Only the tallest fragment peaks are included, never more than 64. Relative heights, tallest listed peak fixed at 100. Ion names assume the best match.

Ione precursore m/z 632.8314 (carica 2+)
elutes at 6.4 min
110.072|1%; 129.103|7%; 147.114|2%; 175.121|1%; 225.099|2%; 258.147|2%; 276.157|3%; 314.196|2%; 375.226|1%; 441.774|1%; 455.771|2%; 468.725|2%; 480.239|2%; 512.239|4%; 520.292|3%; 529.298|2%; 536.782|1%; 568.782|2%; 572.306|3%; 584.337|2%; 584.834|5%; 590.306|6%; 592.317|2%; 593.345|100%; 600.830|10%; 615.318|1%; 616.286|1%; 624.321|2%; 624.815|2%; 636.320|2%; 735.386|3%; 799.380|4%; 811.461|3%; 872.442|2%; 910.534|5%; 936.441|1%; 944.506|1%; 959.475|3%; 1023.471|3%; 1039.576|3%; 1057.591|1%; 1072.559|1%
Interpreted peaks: y1 +R = 175.12, y5 = 636.32, y6 +Y = 799.38, y7 +H = 936.44, y7^2 = 468.73, y8 +S = 1023.47, y8^2 = 512.24, y9^2 +L = 568.78, y6-64 = 735.39, y7-64 = 872.44, y8-64 = 959.48, y8-64^2 = 480.24, y9-64 = 1072.56, y9-64^2 = 536.78, parent-64^2 = 600.83, parent-17^2 = 624.32, imm(H) = 110.07
Suggested sequence: KLSHYNVM(+15.99)TR
Chance of being right: 0.90
Lower-ranked matches: n/a
Modified residues: oxidation on M8; Formula: C54H89N17O16S; Theoretical neutral mass: 1263.6394 Da; Error: +7.0 ppm; Protein: Formate dehydrogenase (DEACI_0613, A0A8S0WMR2); Position in protein: 432-441; Observed mass: 1263.648 Da; Order not fixed by the main ion series: N6-T9

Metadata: The biological source of the sample is Acididesulfobacillus acetoxydans. The sample: strain: DSM 29876; material: cells; medium: anoxic basal medium with glycerol and yeast extract; time: mid-exponential phase; treatment: nitrate as electron acceptor (20 mM nitrate). Digested with trypsin. Measured on Orbitrap Exploris 480 (HCD).